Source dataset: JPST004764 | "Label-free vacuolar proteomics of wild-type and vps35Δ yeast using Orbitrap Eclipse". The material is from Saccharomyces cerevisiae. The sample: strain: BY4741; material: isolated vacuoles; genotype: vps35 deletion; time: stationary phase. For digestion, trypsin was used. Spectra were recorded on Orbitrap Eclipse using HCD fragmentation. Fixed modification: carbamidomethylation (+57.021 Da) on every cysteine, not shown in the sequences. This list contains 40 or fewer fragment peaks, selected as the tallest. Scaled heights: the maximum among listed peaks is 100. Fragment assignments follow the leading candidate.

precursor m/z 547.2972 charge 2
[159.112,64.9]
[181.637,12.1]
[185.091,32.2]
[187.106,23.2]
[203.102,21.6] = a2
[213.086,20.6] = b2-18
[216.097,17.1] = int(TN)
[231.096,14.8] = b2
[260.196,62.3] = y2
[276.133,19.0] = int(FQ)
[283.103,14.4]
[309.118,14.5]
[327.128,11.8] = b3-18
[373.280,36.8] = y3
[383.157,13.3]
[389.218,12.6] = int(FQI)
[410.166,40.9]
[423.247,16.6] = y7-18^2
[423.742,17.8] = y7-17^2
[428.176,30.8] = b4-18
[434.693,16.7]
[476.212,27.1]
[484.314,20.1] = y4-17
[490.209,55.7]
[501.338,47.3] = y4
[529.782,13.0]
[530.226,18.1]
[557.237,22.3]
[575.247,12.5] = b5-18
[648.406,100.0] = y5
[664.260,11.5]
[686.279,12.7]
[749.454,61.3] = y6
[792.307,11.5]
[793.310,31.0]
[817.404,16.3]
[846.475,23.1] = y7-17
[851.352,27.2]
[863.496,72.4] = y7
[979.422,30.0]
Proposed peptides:
* ETNTFQILK	confident, 99%
PTMs: none
Formula: C49H80N12O16
Explained intensity: 55%
Cleavages seen: 6 of 8
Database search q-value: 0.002
Taxon: Saccharomyces cerevisiae
Observed mass: 1092.580 Da
Residues the ladder does not order: E1-T2, L8-K9